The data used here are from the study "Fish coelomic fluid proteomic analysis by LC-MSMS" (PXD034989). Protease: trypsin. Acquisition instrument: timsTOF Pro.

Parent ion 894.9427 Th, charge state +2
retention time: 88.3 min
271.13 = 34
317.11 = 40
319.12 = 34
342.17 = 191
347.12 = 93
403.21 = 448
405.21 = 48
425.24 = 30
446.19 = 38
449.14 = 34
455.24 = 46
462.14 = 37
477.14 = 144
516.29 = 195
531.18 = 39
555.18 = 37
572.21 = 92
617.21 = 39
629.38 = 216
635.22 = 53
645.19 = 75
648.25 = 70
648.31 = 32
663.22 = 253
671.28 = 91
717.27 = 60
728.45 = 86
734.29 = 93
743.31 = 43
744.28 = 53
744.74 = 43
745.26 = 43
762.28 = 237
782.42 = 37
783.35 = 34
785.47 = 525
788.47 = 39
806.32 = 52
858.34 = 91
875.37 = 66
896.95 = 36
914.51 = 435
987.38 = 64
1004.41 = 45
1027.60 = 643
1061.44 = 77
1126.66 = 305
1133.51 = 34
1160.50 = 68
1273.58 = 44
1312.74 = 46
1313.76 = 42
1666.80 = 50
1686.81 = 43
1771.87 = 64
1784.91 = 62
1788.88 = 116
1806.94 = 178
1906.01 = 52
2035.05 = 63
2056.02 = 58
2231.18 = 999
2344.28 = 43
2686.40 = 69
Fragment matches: [(403.21, "y3"), (516.29, "y4"), (629.38, "y5"), (728.45, "y6"), (785.47, "y7"), (914.51, "y8"), (1027.60, "y9"), (1126.66, "y10"), (1312.74, "y11"), (317.11, "b3"), (477.14, "b4"), (663.22, "b5"), (762.28, "b6"), (875.37, "b7"), (1004.41, "b8"), (1061.44, "b9"), (1160.50, "b10"), (1273.58, "b11"), (744.28, "b6-H2O"), (745.26, "b6-NH3"), (858.34, "b7-NH3"), (987.38, "b8-NH3"), (449.14, "a4"), (635.22, "a5"), (734.29, "a6"), (1788.88, "p"), (319.12, "internal-C(cam)W-CO"), (347.12, "internal-C(cam)W"), (446.19, "internal-C(cam)WV"), (462.14, "internal-DC(cam)W")]
Top hit: NSDC(cam)WVLEGVIIPMR, 0.99
Chemical formula: C78H125N21O23S2; Monoisotopic mass: 1787.8699 Da; Error: +0.6 ppm; Backbone bonds with an ion: 10 of 14; Residues the ladder does not order: N1-D3, P13-R15